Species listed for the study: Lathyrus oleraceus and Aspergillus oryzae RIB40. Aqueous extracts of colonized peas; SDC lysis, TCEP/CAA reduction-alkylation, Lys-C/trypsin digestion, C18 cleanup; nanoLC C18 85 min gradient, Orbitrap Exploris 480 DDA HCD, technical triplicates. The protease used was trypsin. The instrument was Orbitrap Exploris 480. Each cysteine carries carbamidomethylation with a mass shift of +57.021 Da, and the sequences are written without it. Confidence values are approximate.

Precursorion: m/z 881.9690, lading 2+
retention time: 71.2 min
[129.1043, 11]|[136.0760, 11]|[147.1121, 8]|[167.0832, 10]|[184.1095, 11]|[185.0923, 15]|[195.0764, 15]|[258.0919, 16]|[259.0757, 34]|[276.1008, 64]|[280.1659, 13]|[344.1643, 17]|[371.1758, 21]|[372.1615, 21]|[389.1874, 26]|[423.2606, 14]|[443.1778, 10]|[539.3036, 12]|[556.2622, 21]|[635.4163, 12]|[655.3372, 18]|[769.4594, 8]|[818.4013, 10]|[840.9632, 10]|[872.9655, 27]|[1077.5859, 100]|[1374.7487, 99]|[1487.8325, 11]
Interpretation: QM(+15.99)IPSIPTEDLVYIK
Chance of being right: 0.90
Elemental formula: C80H131N17O25S
Explained intensity: 83%
Cleavages seen: 6 of 14
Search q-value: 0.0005
Source protein: DNA, SC003 (AO090003000935, Q2UK66)
Residues: 52-66
Measured neutral mass: 1761.923 Da
Order taken from the database: Q1-M2, P4-I6, P7-D10, L11-V12, Y13-I14
Fragment assignments:
mz,ion
147.1121,y1 +K
423.2606,y3 +YI
635.4163,y5 +LV
1077.5859,y9
539.3036,y9++
1374.7487,y12 +PSI
1487.8325,y13 +I
276.1008,b2 +QM(+15.99)
389.1874,b3 +I
258.0919,b2-H2O
259.0757,b2-NH3
371.1758,b3-H2O
372.1615,b3-NH3
872.9655,precursor-H2O++
167.0832,int. PS-H2O
185.0923,int. PS
443.1778,int. PTED
556.2622,int. PTEDL
136.0760,imm. Y